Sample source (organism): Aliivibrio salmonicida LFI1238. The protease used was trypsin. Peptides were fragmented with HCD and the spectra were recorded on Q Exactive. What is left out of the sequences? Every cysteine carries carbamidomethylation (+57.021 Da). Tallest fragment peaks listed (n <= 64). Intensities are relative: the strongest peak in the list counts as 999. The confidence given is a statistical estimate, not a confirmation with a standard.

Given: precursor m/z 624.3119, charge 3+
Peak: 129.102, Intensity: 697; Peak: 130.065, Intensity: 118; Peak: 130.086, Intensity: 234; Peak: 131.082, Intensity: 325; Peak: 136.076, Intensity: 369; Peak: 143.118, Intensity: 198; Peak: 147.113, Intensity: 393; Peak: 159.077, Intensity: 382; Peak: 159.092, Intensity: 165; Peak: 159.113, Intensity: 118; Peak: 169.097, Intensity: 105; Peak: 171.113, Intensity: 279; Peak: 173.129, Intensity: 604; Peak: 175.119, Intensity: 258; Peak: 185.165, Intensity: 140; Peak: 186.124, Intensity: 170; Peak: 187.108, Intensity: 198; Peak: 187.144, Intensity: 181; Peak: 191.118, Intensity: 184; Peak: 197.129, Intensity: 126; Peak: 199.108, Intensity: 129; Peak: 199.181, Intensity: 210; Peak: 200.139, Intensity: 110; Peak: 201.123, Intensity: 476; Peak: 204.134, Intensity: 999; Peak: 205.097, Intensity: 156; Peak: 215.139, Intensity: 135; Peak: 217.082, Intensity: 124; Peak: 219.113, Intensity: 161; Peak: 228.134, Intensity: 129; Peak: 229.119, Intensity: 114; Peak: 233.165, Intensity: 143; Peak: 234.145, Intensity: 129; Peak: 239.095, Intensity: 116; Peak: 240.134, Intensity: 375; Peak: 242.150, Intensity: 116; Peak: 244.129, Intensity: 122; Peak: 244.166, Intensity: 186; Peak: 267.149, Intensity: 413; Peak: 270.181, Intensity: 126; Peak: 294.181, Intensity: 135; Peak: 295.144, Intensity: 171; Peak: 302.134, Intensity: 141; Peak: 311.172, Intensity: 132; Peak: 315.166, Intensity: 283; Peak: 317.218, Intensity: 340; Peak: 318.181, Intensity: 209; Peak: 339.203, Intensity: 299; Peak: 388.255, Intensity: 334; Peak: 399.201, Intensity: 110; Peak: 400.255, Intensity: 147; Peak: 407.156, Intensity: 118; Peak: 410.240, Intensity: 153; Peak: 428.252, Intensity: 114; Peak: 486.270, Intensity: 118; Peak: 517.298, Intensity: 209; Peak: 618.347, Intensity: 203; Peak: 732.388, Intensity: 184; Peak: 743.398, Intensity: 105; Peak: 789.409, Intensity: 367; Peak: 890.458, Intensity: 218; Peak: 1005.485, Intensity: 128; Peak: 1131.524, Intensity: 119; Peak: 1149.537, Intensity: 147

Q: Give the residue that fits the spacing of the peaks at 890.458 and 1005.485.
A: Observed 115.027, residue mass 115.027, matched to aspartate (D).

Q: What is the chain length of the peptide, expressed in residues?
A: A total of 19 residues.

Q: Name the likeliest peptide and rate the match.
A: ASVGLFFGSDTGNTEAIGK (0.99)

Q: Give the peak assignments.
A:
129.102  y1-H2O
130.086  y1-NH3
131.082  a2
143.118  internal-GL-CO
147.113  y1
159.077  b2
159.113  y3++
171.113  internal-GL
186.124  y2-H2O
187.108  y2-NH3
204.134  y2
205.097  internal-FG
217.082  internal-DT
240.134  b3-H2O
242.150  internal-AIG
244.129  internal-SVG
267.149  internal-FF-CO
270.181  internal-VGL
295.144  internal-FF
302.134  internal-TEA
315.166  b4
317.218  y3
318.181  internal-GLF
388.255  y4
400.255  a5
407.156  internal-FGSD
410.240  b5-H2O
428.252  b5
517.298  y5
618.347  y6
732.388  y7
789.409  y8
890.458  y9
1005.485  y10
1131.524  y12-H2O
1149.537  y12

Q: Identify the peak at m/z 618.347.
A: m/z 618.347: y6, the last 6 residues (TEAIGK), charge 1+.

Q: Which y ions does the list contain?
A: y1, y2, y3, y4, y5, y6, y7, y8, y9, y10 and y12.